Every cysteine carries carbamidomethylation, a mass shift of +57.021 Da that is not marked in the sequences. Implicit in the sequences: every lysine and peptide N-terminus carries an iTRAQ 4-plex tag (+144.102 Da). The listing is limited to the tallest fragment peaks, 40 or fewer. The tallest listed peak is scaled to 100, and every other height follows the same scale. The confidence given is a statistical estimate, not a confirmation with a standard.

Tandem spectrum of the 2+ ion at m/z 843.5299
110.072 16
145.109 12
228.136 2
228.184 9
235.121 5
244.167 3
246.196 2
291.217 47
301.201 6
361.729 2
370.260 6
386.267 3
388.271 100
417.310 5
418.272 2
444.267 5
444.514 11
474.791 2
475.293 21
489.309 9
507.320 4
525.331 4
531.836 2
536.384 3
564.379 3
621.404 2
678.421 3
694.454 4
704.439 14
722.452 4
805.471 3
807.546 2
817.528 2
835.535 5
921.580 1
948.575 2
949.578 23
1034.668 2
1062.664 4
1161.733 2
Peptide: KFGTINIVHPK (90%)
Modifications: only the fixed ones
Calculated monoisotopic mass: 1685.0354 Da
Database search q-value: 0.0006
Organism: Homo sapiens
Marked peaks: imm. H at 110.072 | cleaved tag at 145.109 | IN internal at 228.136 | HP internal at 235.121 | y1 at 291.217 | y2-H2O at 370.260 | y2 at 388.271 | b1 at 417.310 | b5^2 at 418.272 | b6^2 at 475.293 | y3-H2O at 507.320 | y3 at 525.331 | b7^2 at 531.836 | a2 at 536.384 | b2 at 564.379 | b3 at 621.404 | a4 at 694.454 | b4-H2O at 704.439 | b4 at 722.452 | a5 at 807.546 | b5-H2O at 817.528 | b5 at 835.535 | a6 at 921.580 | b6 at 949.578 | a7 at 1034.668 | b7 at 1062.664 | b8 at 1161.733

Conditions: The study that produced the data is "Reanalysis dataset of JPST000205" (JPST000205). The sample analysed here came from Homo sapiens. The sample was digested using trypsin. The mass spectrometer was LTQ Orbitrap Velos.